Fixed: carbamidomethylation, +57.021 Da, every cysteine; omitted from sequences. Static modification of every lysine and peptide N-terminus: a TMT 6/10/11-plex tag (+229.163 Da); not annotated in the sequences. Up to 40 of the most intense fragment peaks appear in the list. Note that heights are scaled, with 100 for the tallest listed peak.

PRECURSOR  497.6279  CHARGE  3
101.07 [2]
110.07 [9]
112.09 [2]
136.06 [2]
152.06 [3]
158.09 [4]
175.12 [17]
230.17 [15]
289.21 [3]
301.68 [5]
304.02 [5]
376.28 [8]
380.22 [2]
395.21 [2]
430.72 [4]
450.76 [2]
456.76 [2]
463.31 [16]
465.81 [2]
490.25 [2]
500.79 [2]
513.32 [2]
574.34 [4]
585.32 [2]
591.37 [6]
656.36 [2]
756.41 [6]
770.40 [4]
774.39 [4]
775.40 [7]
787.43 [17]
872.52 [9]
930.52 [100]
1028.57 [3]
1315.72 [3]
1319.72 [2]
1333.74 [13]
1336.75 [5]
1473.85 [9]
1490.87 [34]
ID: RSEANLQSK
Confidence: 99%
PTMs: only the fixed ones
Error: +0.0 ppm
Matched intensity: 36%
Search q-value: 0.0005
Protein: P2Y purinoceptor 1 (P2RY1, P47900)
Protein positions: 345-353
Fragment matches:
101.07 [2] <imm Q>
110.07 [9] <none>
112.09 [2] <imm R-17>
136.06 [2] <none>
152.06 [3] <none>
158.09 [4] <none>
175.12 [17] <none>
230.17 [15] <whole tag>
289.21 [3] <none>
301.68 [5] <b3^2>
304.02 [5] <none>
376.28 [8] <y1>
380.22 [2] <none>
395.21 [2] <none>
430.72 [4] <none>
450.76 [2] <b6^2>
456.76 [2] <none>
463.31 [16] <y2>
465.81 [2] <none>
490.25 [2] <none>
500.79 [2] <none>
513.32 [2] <none>
574.34 [4] <y3-17>
585.32 [2] <b3-17>
591.37 [6] <y3>
656.36 [2] <b4-17>
756.41 [6] <none>
770.40 [4] <b5-17>
774.39 [4] <none>
775.40 [7] <none>
787.43 [17] <b5>
872.52 [9] <none>
930.52 [100] <none>
1028.57 [3] <b7>
1315.72 [3] <none>
1319.72 [2] <none>
1333.74 [13] <none>
1336.75 [5] <none>
1473.85 [9] <none>
1490.87 [34] <p>

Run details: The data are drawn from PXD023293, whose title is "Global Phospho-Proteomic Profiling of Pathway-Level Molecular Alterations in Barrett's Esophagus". Organism of origin: Homo sapiens. Sample conditions: material: esophageal biopsy; multiplexed: Barrett's esophagus, paired adjacent normal and non-Barrett's control biopsies. Proteins were subjected to digestion with trypsin. Spectra from Q Exactive HF-X. The peak lists were processed by MaxQuant, which moves fragments of known charge to their 1+ m/z.